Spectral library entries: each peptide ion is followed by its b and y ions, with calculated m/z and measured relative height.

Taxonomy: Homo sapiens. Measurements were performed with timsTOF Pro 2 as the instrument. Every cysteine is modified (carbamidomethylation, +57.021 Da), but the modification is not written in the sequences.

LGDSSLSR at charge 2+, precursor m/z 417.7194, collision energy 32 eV
375.235 = 958 = y_3, 462.267 = 972 = y_4, 549.299 = 1000 = y_5, 664.326 = 930 = y_6, 721.348 = 620 = y_7

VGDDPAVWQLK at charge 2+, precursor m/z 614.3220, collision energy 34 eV
260.197 = 327 = y_2, 272.124 = 243 = b_3, 387.151 = 916 = b_4, 388.255 = 310 = y_3, 484.204 = 265 = b_5, 555.241 = 642 = b_6, 574.335 = 996 = y_4, 654.309 = 385 = b_7, 673.403 = 301 = y_5, 744.440 = 248 = y_6
841.493 = 1000 = y_7, 956.520 = 44 = y_8, 968.447 = 164 = b_9, 1071.547 = 93 = y_9, 1081.531 = 186 = b_10, 1128.568 = 270 = y_10

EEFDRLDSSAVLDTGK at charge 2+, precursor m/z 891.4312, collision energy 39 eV
305.182 = 750 = y_3, 420.209 = 333 = y_4, 533.293 = 1000 = y_5, 790.430 = 107 = y_8, 877.463 = 500 = y_9, 992.490 = 655 = y_10, 1150.501 = 274 = b_10, 1249.570 = 345 = b_11